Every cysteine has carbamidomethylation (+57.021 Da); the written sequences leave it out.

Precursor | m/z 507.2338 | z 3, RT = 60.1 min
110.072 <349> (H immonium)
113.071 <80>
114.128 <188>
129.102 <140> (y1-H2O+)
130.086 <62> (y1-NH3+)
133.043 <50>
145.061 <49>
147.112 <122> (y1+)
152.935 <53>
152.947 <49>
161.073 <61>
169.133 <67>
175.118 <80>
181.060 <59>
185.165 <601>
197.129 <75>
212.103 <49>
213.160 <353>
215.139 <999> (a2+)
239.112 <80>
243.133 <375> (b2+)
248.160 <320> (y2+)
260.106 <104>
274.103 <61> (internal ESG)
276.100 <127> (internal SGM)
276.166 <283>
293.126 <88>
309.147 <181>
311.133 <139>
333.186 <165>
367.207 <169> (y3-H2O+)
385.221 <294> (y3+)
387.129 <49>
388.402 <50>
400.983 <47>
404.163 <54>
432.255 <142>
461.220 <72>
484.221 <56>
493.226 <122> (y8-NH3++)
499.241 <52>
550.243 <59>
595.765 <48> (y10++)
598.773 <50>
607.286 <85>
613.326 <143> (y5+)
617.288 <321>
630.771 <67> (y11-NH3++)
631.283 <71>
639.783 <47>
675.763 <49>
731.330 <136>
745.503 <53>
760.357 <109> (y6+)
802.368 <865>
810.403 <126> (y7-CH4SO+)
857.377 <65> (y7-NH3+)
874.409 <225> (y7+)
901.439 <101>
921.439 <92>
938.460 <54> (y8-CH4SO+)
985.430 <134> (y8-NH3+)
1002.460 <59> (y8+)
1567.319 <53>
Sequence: LESGMQNM[Oxidation]S[Formyl]IHTK
Estimated confidence: good
Also possible: none close
Molecular formula: C61H102N18O23S2
Precursor mass error: -0.7 ppm
Share of listed intensity explained: 44%
Bond coverage: 9 of 12
Source protein: Keratin, type II cytoskeletal 8 (KRT8, P05787)
Taxon: Homo sapiens
Observed mass: 1518.680 Da
Order not shown by the fragments: L1-E2, G4-M5, S9-I10

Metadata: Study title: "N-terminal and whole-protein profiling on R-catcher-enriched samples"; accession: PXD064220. The biological material was derived from Homo sapiens. Digested with trypsin. Fragment spectra were generated by HCD and measured on Q Exactive.